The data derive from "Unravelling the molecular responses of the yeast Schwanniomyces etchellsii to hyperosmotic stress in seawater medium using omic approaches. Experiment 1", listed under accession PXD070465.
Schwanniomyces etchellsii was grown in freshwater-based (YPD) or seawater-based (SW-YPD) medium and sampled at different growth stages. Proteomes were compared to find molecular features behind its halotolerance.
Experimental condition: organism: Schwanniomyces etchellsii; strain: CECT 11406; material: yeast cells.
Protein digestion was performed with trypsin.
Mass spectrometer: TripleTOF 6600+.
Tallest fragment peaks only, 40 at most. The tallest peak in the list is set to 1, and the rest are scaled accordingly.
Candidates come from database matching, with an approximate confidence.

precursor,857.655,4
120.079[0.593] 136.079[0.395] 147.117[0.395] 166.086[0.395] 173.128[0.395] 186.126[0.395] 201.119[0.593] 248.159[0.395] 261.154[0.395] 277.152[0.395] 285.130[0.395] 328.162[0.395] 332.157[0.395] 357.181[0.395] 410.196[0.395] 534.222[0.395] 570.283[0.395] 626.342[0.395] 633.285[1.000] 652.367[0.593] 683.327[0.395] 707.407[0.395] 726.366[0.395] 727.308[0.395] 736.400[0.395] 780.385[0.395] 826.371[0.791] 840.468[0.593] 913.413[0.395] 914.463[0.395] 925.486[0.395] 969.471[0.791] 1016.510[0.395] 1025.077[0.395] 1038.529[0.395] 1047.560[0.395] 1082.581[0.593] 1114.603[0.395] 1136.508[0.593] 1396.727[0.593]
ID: HFEPSEVVNSEGNNLSYQSFDEPFTIAELK
Confidence: weak, 60%
Other possibilities: -
Observed mass: 3426.591 Da
Ion assignments: 120.079 is imm(F), 285.130 is b2, 727.308 is b6, 826.371 is b7, 1047.560 is y9, 1396.727 is y12